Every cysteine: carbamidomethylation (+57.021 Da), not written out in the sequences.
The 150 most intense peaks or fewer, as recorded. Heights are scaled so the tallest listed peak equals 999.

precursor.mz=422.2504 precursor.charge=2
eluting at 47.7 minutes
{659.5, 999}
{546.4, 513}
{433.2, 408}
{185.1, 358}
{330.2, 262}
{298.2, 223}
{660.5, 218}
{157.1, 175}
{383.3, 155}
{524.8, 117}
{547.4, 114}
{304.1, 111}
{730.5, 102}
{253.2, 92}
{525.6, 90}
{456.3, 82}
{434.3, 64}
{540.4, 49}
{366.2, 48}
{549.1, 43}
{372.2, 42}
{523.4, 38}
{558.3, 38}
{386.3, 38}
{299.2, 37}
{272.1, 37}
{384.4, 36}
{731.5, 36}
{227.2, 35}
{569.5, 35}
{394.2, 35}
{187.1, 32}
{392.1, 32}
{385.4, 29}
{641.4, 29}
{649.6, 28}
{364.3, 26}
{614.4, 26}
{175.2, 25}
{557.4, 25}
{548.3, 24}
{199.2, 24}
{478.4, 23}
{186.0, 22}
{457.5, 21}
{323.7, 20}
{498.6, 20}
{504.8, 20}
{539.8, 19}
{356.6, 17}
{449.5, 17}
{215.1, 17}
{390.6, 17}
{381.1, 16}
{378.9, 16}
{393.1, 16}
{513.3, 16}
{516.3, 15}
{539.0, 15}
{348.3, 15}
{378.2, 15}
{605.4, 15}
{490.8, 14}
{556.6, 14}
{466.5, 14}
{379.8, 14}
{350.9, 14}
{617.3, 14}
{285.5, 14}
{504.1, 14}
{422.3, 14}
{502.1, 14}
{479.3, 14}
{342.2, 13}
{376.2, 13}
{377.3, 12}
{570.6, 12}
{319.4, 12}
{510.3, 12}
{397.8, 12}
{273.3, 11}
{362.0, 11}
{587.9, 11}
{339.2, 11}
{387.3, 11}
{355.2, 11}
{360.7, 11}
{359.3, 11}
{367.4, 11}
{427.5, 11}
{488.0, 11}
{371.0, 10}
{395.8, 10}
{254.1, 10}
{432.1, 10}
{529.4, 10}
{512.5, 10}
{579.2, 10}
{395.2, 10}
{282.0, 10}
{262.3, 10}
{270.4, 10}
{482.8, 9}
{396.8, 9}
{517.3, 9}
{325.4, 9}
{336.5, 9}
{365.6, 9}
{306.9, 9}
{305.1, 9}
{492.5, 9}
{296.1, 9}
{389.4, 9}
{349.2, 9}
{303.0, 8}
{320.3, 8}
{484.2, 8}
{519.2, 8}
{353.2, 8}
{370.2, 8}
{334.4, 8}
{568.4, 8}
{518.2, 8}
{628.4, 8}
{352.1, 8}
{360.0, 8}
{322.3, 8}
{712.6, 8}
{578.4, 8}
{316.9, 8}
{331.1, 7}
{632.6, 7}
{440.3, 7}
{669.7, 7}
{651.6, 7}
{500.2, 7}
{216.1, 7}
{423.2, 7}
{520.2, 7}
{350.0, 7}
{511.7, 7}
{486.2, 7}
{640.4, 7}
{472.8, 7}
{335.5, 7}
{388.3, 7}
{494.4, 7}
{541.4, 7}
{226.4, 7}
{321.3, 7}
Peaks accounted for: [(175.2, "y1"), (304.1, "y2"), (433.2, "y3"), (546.4, "y4"), (659.5, "y5"), (330.2, "y5++"), (730.5, "y6"), (185.1, "b2"), (298.2, "b3"), (540.4, "b5"), (383.3, "a4"), (157.1, "a2 or y1-H2O"), (434.3, "y3 isotope"), (541.4, "b5 isotope"), (547.4, "y4 isotope"), (660.5, "y5 isotope"), (731.5, "y6 isotope")]
What it could be:
1. LALLEER [98%]
Modifications: none | Molecular formula: C37H66N10O12 | Monoisotopic mass: 842.4862 Da | Mass error: +0.1 ppm | Bond coverage: 6 of 6 | Measured neutral mass: 842.486 Da | Order not shown by the fragments: none

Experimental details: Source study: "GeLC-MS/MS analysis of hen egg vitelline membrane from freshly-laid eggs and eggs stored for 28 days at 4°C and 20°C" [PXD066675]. The sample comes from Gallus gallus. The sample: strain: Lohmann Tradition laying hens; material: egg vitelline membrane; time: 28 days storage; treatment: storage at 20 °C. Protein cleavage by trypsin. The instrument used was LTQ Orbitrap Velos. Low-resolution MS/MS; allow 0.5 m/z on fragment masses.